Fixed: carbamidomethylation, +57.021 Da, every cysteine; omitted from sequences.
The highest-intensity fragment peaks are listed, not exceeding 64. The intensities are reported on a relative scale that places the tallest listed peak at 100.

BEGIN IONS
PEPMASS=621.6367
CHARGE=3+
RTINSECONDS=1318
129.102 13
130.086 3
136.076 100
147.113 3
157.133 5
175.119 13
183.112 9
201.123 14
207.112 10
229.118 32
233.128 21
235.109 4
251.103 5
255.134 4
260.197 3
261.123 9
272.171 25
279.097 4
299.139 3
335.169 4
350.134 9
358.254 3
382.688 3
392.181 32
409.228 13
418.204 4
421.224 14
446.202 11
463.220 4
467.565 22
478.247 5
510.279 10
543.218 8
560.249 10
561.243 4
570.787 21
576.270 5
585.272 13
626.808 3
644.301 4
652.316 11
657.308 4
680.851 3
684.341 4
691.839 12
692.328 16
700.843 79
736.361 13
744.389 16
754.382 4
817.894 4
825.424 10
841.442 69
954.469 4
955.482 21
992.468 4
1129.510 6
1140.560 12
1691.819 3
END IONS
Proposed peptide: IDYAPYGQNPPHTHPR - 0.99
Molecular formula: C84H119N25O24 | Calculated monoisotopic mass: 1861.8860 Da | Mass error: +1.2 ppm | Explained intensity: 80% | Bond coverage: 12 of 15 | Observed mass: 1861.888 Da
Ion assignments: 136.08 = immonium Y | 175.12 = y1 | 201.12 = a2 | 207.11 = internal YA-CO | 229.12 = b2 | 233.13 = internal PY-CO | 235.11 = internal YA | 251.10 = internal DY-CO | 261.12 = internal PY | 272.17 = y2 | 279.10 = internal DY | 350.13 = internal DYA | 392.18 = b3 | 409.23 = y3 | 421.22 = y7²⁺ | 446.20 = internal PYGQ | 463.22 = b4 | 478.25 = y8²⁺ | 510.28 = y4 | 560.25 = internal PYGQN | 570.79 = y10²⁺ | 652.32 = y11²⁺ | 691.84 = y12-H2O²⁺ | 692.33 = y12-NH3²⁺ | 700.84 = y12²⁺ | 736.36 = y13²⁺ | 744.39 = y6 | 817.89 = y14²⁺ | 841.44 = y7 | 955.48 = y8 | 1140.56 = y10

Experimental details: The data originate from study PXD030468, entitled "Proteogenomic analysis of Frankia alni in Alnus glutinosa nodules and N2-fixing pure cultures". Recorded for this sample: organism: Frankia alni; strain: ACN14a. Protease used: trypsin. What were the spectra measured on? Q Exactive HF.